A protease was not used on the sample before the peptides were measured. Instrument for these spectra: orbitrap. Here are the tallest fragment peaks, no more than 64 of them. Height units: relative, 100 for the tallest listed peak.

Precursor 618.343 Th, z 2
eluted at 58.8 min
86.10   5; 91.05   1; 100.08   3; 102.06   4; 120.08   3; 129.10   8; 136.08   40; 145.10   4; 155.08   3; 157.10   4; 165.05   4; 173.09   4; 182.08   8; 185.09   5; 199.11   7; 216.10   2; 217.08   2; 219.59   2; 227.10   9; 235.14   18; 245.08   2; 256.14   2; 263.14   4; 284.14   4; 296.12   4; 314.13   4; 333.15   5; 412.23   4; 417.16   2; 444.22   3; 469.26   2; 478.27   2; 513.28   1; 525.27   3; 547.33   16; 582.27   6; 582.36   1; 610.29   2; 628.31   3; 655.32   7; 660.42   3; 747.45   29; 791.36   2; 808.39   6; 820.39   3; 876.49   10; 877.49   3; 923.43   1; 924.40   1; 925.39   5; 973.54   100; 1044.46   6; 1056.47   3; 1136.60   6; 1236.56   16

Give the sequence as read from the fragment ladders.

Precursor m/z 618.343, charge 2+, neutral mass 1234.671 Da.

Here is the y series, read from the C-terminus and starting from water plus a proton (19.018):
y? 547.33: +528.31 = a stretch of undetermined residues
y? 660.42: +113.09 = L/I
y? 747.45: +87.03 = S
y? 876.49: +129.04 = E
y? 973.54: +97.05 = P
y? 1136.60: +163.06 = Y
What remains between the final y ion and the whole peptide (MH+)? 99.08 = V

That gives VYPESL[528.31]; these steps do not settle the rest. Read L as L or I.

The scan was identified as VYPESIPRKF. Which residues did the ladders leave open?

528.31 Da is PRKF, whose residues add up to 528.317.
The peptide's calculated mass is 1234.671 Da.

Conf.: 99%
Fragment annotation:
ion	m/z
L/I immonium	86.10
E immonium	102.06
F immonium	120.08
Y immonium	136.08
int(PE-CO)	199.11
int(ES)	217.08
int(PE)	227.10
a2	235.14
b2	263.14
int(PES-H2O)	296.12
int(PES)	314.13
y8-H2O^2+	478.27
y4	547.33
y5	660.42
y6	747.45
y7	876.49
y8	973.54
y9	1136.60